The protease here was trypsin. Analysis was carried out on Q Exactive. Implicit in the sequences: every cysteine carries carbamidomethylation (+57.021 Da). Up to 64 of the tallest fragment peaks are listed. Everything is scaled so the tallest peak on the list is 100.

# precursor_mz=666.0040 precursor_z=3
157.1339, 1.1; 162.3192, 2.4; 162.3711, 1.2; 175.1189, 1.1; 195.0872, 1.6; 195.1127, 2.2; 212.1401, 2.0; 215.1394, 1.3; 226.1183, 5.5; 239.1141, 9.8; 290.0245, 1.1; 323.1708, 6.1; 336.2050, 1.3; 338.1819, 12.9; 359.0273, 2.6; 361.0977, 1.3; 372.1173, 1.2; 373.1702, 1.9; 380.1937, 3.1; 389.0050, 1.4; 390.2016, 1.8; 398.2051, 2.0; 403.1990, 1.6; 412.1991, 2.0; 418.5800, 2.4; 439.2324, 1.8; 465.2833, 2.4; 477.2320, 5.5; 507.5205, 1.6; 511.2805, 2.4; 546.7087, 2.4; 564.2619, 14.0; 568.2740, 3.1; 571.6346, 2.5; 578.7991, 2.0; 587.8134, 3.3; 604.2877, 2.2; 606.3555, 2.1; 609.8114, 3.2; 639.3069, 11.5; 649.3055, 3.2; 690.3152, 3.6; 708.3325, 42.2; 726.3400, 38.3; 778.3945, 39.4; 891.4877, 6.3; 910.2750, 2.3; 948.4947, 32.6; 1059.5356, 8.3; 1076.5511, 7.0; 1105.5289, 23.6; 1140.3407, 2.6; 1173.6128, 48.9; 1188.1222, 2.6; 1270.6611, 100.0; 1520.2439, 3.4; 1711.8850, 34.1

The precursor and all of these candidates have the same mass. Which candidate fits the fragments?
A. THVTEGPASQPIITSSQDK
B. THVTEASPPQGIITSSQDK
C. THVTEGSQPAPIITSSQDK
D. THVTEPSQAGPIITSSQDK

Option: B; peptide: THVTEASPPQGIITSSQDK.

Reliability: secure, 99%
Fragment assignments: {"int. PP": 195.1127, "int. IT": 215.1394, "int. PQ": 226.1183, "b_2": 239.1141, "int. PPQ": 323.1708, "b_3": 338.1819, "y_3-17": 373.1702, "int. PPQG": 380.1937, "y_3": 390.2016, "b_8-18^2+": 403.1990, "b_8^2+": 412.1991, "b_4": 439.2324, "y_4": 477.2320, "y_5": 564.2619, "b_5": 568.2740, "y_11-17^2+": 578.7991, "b_12^2+": 609.8114, "b_6": 639.3069, "b_7-18": 708.3325, "b_7": 726.3400, "y_7": 778.3945, "y_8": 891.4877, "y_9": 948.4947, "y_10-17": 1059.5356, "y_10": 1076.5511, "b_11": 1105.5289, "y_11": 1173.6128, "y_12": 1270.6611}